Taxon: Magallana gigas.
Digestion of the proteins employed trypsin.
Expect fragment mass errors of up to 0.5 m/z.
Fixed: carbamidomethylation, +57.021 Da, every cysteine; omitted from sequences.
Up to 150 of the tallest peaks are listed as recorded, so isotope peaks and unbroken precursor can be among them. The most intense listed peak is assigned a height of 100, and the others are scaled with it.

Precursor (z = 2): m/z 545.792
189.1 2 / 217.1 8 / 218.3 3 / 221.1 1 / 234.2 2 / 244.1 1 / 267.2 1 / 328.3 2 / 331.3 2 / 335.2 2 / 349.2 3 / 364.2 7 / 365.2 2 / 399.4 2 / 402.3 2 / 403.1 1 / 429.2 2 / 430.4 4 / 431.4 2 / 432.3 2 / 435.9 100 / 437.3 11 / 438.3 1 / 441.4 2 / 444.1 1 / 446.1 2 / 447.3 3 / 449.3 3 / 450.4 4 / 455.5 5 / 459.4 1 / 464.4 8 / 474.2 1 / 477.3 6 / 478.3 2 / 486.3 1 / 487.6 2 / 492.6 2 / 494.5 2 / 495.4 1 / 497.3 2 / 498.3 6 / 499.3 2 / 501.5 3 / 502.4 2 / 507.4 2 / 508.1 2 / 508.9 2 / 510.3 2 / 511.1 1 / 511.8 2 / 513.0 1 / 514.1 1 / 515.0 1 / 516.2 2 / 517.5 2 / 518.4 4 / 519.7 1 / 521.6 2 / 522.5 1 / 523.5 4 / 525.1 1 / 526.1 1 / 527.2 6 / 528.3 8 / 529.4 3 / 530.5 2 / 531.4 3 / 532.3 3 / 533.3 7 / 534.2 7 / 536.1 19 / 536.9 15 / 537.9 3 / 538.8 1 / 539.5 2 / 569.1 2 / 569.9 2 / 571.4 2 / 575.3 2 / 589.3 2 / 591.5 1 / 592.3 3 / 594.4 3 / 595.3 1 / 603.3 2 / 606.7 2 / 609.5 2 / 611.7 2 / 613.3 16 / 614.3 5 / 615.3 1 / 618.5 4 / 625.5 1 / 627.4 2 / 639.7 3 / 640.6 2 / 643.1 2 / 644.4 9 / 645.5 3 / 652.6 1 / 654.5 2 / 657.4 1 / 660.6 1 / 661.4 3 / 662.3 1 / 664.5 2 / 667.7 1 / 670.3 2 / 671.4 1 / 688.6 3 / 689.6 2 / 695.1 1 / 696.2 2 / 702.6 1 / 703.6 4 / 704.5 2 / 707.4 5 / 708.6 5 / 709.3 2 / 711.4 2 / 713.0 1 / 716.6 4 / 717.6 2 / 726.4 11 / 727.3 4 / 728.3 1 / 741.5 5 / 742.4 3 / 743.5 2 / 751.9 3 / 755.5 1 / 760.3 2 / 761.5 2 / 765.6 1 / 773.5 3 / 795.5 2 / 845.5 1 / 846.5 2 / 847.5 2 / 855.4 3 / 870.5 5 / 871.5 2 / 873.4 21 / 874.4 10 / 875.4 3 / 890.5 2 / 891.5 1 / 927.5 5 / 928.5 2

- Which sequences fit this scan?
  - YGPEVDVIAK (99%)

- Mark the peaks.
  430.4 is y4+, 435.9 is y8++, 447.3 is b4+, 464.4 is y9++, 528.3 is b5-H2O+ or y5-NH3+, 644.4 is y6+, 645.5 is y6+ iso1, 661.4 is b6+, 662.3 is b6+ iso1, 760.3 is b7+, 773.5 is y7+, 855.4 is b8-H2O+, 870.5 is y8+, 871.5 is y8+ iso1, 873.4 is b8+, 874.4 is b8+ iso1, 927.5 is y9+, 928.5 is y9+ iso1

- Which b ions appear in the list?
  b4, b6, b7 and b8.

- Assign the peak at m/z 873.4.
  What appears at m/z 873.4 is b8+, namely the first 8 residues (YGPEVDVI), charge 1+.

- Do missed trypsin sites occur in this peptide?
  No missed cleavages.

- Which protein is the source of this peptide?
  Multiple inositol polyphosphate phosphatase 1 (A0A8W8MSQ0), residues 230 to 239; the same sequence is also encoded elsewhere (other genes: 2).